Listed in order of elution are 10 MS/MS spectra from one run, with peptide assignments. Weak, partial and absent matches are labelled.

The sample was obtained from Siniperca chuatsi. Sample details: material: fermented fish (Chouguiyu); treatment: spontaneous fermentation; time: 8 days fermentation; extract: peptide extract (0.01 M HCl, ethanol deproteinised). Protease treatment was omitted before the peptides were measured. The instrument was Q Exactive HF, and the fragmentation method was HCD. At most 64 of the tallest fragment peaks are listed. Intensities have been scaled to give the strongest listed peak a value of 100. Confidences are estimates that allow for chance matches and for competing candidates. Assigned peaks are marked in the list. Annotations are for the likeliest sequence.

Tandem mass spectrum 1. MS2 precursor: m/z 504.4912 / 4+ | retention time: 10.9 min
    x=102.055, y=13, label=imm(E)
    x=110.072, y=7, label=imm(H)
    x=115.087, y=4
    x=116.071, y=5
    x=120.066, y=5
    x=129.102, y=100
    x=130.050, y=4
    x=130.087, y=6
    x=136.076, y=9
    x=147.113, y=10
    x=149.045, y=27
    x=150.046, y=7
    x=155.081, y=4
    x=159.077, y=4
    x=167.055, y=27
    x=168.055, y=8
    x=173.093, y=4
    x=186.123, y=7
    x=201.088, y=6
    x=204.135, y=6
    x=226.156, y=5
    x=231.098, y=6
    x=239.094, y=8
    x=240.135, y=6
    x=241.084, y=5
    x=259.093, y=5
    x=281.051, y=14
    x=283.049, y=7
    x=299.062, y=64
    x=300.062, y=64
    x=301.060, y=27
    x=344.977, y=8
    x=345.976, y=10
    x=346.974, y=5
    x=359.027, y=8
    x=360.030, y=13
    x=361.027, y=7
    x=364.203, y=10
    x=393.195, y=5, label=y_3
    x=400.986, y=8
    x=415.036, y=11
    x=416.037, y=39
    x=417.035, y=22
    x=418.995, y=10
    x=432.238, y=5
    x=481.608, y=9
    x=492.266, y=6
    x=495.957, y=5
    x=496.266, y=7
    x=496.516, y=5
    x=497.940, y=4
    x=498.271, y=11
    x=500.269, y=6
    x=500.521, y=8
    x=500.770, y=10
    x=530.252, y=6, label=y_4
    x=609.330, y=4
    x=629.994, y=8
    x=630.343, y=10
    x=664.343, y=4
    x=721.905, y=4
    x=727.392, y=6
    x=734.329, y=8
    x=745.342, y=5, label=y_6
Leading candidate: KRQAEEAEEQANTHMSR [60%]; alternatively another sequence or form [40%]

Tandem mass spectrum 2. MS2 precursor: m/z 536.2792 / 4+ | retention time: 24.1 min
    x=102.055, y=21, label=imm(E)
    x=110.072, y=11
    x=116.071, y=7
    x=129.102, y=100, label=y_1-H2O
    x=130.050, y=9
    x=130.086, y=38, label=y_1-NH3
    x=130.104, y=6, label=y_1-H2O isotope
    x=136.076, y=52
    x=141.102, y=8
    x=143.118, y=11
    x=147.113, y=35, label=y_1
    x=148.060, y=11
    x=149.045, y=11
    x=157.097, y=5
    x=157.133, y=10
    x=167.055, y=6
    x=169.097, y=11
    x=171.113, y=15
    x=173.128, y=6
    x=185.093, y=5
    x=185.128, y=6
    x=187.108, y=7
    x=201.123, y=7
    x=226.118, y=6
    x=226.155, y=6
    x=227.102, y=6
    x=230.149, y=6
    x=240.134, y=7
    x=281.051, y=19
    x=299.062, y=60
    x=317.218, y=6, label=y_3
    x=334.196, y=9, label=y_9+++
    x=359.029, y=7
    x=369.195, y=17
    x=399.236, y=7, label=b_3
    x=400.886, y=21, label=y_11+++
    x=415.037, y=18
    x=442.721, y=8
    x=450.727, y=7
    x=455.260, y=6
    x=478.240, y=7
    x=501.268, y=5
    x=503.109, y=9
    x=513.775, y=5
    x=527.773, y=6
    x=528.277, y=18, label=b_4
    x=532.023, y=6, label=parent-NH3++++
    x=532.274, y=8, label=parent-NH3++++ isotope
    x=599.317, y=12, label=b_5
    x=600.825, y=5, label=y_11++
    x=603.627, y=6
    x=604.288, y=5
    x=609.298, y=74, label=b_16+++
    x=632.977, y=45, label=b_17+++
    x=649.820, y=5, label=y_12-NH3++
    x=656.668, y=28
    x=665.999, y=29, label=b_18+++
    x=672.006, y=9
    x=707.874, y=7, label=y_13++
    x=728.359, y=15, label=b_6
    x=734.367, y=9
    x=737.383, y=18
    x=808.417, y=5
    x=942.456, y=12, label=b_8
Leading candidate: RELEAEVDAEQRRGADAVK [99%]
Monoisotopic mass: 2141.0825 Da; Precursor mass error: +2.4 ppm; Matched intensity: 50%; Residues the ladder does not order: R1-L3, V7-D8, A9-E10, Q11-D16

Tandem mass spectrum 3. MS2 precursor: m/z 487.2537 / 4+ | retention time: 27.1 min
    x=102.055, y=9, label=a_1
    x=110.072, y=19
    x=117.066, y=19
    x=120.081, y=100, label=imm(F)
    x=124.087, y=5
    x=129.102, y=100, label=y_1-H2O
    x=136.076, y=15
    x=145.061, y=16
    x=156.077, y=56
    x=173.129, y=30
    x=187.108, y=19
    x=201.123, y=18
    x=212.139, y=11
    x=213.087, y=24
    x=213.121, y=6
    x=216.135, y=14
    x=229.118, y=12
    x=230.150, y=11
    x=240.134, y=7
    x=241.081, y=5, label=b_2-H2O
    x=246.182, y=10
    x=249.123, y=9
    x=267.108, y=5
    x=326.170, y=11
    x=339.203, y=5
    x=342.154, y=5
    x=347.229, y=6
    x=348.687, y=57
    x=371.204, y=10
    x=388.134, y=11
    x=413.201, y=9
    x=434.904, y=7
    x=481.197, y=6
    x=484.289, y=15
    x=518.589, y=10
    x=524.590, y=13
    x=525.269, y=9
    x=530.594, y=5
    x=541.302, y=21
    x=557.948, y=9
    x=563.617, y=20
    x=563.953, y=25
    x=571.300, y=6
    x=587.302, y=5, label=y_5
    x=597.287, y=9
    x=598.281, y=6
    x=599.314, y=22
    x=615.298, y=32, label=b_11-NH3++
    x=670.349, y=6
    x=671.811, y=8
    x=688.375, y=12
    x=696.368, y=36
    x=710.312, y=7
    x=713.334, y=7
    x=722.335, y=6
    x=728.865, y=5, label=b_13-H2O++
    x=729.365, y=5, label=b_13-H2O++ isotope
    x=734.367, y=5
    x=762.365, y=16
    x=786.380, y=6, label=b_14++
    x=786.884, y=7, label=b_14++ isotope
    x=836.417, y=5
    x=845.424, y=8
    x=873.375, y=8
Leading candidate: EELNADLFRGTLDPVEK [45%]; alternatively another sequence or form [55%]
Likely interfering peptide: KVEEEFPDLSKH (3+, m/z 486.58): y_1 156.08, y_3 371.20, y_4 484.29, y_5 599.31, y_6 696.37, b_6 762.37

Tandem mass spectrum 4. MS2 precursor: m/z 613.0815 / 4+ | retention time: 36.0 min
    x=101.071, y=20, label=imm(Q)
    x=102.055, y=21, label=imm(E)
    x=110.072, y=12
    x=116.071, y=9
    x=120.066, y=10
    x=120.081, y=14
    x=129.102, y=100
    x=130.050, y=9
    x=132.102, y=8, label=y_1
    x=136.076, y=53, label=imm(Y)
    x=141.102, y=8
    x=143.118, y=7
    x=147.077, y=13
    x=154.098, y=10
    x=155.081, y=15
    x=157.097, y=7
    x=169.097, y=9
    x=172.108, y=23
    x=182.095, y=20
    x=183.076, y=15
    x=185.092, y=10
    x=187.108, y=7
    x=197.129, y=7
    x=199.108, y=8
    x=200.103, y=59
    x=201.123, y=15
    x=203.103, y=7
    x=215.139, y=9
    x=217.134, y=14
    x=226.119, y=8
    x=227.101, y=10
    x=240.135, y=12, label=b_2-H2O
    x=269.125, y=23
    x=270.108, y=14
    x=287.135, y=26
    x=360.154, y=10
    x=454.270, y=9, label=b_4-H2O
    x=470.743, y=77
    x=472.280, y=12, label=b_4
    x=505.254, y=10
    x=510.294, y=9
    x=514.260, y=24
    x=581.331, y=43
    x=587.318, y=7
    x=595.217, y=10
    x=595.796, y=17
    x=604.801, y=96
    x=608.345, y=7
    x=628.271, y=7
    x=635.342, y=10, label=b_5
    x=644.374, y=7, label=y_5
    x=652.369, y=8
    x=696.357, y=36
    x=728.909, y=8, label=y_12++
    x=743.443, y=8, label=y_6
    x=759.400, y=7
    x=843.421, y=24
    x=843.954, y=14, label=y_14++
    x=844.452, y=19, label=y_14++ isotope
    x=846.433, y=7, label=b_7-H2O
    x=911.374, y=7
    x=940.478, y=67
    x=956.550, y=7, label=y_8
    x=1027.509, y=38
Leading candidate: KELTYQTEEDKKNVVRLQDL [90%]
Monoisotopic mass: 2448.2860 Da; Precursor mass error: +4.4 ppm; Matched intensity: 18%; Residues the ladder does not order: K1-T4, T7-E8, E9-K12, N13-V14, R16-D19

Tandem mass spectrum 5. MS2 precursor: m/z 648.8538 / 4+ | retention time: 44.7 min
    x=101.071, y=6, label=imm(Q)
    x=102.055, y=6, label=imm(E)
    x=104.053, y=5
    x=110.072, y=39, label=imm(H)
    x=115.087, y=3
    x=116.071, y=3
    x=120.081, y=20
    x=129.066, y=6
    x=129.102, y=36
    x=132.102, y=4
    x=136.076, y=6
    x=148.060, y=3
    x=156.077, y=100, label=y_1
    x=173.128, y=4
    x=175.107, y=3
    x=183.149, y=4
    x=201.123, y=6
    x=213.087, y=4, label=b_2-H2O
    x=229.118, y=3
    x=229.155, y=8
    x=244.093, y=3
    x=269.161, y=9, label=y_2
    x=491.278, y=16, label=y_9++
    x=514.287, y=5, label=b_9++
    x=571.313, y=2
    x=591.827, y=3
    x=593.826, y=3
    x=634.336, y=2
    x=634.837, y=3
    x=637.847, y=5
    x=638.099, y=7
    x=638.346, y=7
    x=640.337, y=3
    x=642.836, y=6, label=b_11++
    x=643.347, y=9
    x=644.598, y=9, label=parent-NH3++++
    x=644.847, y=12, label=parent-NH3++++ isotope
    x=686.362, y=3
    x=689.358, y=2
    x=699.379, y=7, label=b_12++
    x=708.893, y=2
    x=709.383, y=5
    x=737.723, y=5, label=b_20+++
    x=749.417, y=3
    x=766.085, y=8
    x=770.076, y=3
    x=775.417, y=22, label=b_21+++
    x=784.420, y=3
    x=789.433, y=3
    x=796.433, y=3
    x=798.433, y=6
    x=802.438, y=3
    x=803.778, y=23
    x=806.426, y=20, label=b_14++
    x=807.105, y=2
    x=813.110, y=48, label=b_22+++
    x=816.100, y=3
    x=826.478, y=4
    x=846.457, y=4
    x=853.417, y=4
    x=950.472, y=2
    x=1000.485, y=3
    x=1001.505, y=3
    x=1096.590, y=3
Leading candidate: TERGRKVAEQELVDASERVGLLH [90%]
Monoisotopic mass: 2591.3780 Da; Precursor mass error: +3.1 ppm; Matched intensity: 55%; Residues the ladder does not order: T1-E9, Q10-E11, V13-D14, A15-G20

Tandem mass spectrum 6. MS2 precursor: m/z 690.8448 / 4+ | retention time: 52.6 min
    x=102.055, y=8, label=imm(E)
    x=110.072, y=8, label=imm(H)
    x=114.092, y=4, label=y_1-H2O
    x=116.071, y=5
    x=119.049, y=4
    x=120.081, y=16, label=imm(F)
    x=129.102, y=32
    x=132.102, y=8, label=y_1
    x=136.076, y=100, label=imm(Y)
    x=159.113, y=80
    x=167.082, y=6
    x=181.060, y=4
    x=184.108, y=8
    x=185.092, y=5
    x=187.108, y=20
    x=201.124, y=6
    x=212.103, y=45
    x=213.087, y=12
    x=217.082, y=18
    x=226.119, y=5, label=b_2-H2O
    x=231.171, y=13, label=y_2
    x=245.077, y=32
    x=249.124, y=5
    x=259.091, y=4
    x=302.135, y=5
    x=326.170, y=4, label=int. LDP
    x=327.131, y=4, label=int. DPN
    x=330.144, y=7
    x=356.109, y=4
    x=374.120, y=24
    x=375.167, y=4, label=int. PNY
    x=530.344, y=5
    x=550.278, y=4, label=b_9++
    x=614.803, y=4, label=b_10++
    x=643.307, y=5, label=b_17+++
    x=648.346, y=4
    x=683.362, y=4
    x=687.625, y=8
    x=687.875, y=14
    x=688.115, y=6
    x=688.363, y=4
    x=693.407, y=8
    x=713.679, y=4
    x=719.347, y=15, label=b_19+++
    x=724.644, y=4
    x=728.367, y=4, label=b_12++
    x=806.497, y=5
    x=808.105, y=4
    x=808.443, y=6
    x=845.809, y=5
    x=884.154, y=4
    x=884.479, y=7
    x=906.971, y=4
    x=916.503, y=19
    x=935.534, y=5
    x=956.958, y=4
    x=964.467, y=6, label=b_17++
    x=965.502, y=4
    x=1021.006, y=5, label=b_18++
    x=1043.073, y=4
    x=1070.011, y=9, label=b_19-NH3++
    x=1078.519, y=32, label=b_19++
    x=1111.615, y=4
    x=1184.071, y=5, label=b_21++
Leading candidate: DKHKTDLNFENLKGGDDLDPNYVL [90%]
Monoisotopic mass: 2759.3402 Da; Precursor mass error: +3.6 ppm; Matched intensity: 36%; Residues the ladder does not order: D1-F9, N11-L12, K13-D17, P20-N21

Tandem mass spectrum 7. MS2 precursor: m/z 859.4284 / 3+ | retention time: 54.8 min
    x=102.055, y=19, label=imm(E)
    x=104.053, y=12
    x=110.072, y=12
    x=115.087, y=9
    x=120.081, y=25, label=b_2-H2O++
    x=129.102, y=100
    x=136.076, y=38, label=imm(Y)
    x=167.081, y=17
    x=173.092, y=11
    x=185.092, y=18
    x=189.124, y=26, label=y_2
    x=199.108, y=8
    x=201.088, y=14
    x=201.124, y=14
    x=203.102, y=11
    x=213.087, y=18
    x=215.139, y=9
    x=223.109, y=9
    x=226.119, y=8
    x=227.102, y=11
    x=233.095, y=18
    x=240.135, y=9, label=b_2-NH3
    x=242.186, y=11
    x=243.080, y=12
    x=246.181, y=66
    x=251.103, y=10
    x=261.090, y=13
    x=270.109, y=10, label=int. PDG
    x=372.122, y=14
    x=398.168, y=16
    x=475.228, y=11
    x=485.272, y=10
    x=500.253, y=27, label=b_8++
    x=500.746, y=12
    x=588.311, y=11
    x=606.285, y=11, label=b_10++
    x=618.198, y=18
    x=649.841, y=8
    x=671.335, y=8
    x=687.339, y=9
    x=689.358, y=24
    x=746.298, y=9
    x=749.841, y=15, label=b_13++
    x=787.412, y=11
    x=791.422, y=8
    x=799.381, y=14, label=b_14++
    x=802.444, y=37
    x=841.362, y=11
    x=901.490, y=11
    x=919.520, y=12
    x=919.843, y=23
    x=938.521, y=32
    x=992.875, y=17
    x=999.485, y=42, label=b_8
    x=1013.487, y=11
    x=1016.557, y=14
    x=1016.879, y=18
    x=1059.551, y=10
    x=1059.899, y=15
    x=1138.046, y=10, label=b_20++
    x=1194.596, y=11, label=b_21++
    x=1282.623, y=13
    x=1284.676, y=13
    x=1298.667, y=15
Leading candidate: KQREEQAEPDGTEVADKISYLLG [90%]
Monoisotopic mass: 2575.2766 Da; Precursor mass error: -5.1 ppm; Matched intensity: 24%; Residues the ladder does not order: K1-E8, P9-D10, G11-E13, A15-Y20, L22-G23

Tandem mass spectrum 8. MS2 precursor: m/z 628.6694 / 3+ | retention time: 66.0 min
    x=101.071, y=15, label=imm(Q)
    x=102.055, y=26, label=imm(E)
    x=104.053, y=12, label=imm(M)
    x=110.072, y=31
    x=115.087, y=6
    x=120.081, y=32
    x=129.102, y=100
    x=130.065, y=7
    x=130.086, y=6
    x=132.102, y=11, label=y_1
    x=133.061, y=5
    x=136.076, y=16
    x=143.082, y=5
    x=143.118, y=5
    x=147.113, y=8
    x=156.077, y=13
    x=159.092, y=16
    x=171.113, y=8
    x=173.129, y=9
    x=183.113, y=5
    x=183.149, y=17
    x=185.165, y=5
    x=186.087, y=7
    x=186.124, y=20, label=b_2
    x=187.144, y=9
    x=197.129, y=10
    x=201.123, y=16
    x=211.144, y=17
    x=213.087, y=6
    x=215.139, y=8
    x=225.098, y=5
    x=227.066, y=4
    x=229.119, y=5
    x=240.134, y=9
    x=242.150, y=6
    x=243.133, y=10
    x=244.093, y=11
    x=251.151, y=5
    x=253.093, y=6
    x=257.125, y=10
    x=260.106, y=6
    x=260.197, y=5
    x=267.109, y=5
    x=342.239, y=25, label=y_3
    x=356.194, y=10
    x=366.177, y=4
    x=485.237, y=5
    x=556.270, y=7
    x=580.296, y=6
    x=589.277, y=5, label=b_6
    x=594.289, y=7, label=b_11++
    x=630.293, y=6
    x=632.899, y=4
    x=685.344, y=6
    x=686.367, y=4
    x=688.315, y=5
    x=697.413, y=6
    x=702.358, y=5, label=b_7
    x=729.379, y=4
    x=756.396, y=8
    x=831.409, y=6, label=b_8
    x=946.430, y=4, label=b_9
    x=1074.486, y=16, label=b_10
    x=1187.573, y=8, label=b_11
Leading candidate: GKMQGSLEDQIVAANPLL [99%]
Monoisotopic mass: 1882.9822 Da; Precursor mass error: +2.2 ppm; Matched intensity: 24%; Residues the ladder does not order: G1-K2, M3-S6, V12-N15, P16-L17

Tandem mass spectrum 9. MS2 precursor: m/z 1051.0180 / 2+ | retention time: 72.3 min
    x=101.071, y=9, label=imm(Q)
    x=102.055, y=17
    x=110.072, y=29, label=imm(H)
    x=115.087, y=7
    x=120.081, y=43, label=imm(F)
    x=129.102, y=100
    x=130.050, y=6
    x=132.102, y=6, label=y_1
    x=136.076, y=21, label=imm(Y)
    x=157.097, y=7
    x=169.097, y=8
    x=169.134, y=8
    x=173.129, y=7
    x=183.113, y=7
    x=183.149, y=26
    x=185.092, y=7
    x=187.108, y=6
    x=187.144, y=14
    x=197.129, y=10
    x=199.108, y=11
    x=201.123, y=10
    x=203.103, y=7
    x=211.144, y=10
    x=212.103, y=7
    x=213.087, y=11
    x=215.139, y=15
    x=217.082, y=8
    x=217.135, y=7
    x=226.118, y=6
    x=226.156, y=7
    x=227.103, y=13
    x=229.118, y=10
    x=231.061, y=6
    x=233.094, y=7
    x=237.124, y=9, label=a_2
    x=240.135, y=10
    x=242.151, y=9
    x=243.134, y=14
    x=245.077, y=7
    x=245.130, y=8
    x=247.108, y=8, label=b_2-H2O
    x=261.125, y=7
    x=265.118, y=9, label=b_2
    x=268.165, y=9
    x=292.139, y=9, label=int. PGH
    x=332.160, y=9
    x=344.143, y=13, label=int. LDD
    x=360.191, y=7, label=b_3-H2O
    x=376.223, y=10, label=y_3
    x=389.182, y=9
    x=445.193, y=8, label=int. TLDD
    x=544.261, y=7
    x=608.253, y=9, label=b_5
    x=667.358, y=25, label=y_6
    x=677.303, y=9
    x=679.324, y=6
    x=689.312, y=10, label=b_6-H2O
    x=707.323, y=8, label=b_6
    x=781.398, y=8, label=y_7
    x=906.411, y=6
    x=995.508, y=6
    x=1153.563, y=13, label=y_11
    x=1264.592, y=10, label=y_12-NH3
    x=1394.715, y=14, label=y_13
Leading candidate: YTLDDVIQTGVDNPGHPFI [99%]
Monoisotopic mass: 2100.0164 Da; Precursor mass error: +2.4 ppm; Matched intensity: 37%; Residues the ladder does not order: Y1-T2, L3-D5, I7-Q8, T9-D12, P14-H16, P17-F18

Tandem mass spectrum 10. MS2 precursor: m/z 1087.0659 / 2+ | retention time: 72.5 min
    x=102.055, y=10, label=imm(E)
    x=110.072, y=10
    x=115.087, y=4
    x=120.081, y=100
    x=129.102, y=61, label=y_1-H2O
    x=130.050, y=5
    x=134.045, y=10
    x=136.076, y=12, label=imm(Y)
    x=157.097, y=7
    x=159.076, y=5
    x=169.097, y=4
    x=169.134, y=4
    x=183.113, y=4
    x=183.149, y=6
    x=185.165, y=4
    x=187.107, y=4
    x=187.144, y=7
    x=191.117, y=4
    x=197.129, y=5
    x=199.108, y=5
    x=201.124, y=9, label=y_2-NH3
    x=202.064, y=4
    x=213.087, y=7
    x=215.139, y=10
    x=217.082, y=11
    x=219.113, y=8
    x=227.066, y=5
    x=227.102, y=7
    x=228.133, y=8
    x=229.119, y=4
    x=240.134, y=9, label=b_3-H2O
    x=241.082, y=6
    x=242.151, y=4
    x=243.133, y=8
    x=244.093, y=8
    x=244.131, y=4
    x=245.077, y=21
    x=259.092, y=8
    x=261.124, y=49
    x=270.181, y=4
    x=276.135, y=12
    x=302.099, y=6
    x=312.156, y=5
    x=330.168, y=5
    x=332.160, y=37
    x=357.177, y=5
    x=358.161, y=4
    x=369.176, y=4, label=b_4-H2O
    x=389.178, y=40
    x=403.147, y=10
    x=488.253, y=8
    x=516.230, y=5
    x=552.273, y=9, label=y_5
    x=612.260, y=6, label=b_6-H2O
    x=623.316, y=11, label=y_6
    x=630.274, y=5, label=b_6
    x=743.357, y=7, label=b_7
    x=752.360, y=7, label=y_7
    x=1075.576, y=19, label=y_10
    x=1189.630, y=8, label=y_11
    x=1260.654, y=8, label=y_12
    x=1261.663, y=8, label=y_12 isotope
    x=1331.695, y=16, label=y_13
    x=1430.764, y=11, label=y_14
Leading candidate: GSLEDQIVAANPLLEAYGNAK [90%]
Monoisotopic mass: 2172.1063 Da; Precursor mass error: +5.1 ppm; Matched intensity: 30%; Residues the ladder does not order: G1-Q6, P12-L14, Y17-K21